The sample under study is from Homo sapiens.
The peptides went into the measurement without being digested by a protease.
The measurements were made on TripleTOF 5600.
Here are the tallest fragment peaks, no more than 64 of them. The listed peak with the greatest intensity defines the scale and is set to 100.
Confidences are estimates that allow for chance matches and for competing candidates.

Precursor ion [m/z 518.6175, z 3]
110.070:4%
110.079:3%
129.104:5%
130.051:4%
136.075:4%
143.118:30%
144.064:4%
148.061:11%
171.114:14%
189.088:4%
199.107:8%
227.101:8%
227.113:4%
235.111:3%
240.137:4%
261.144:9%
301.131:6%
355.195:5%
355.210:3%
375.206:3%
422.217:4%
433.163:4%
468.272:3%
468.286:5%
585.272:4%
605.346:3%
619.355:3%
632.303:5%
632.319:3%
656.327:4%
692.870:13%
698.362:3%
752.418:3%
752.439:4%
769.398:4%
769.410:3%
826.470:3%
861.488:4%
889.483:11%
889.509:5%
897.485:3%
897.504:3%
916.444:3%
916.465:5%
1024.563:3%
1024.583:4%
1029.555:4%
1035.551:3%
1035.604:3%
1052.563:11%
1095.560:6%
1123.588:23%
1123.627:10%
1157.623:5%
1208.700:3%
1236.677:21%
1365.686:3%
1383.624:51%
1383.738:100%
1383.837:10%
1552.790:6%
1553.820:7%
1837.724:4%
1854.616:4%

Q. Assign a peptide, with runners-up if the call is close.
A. AVPEKIGQVHYALE 99%

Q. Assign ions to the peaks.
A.
Imm-H	110.070
y1-H2O+	130.051
Imm-Y	136.075
a2+	143.118
y1+	148.061
b2+	171.114
y2+	261.144
int. PEK	355.195
int. GQVH	422.217
int. PEKI	468.286
y5+	632.303
y8+	916.444
y9+	1029.555
y10+	1157.623
y12+	1383.738